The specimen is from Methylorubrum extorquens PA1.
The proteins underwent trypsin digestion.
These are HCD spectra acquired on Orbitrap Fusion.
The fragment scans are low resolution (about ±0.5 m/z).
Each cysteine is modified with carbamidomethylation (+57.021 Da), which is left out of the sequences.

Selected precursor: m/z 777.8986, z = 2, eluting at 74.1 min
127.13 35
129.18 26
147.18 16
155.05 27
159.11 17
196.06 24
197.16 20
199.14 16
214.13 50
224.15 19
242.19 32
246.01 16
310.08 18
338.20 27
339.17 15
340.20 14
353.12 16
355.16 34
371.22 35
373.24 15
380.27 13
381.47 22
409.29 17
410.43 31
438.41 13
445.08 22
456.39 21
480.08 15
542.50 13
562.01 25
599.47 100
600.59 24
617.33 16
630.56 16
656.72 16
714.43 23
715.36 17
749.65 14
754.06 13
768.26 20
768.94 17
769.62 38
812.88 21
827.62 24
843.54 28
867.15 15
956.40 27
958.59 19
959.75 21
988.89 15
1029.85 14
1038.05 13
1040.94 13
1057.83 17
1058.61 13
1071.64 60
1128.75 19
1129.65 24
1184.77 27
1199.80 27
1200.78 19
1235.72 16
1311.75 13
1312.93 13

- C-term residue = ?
  Lysine, written K.

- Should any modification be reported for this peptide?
  No, none to report.

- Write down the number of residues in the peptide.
  14 residues.

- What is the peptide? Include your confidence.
  GPESLDEIDPEILK
Reliability: almost certain
Other candidates: none

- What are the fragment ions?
  a2+ = 127.13, y1-H2O+ = 129.18, y1+ = 147.18, b2+ = 155.05, y2-H2O+ = 242.19, b4-H2O+ = 353.12, y3-H2O+ = 355.16, b4+ = 371.22, y3+ = 373.24, a5+ = 456.39, y5+ = 599.47, y5+ isotope = 600.59, y6+ = 714.43, y13++ = 749.65, prec-H2O++ = 768.94, y7+ = 827.62, b9+ or y8+ = 956.40, y9+ = 1071.64, y10+ = 1184.77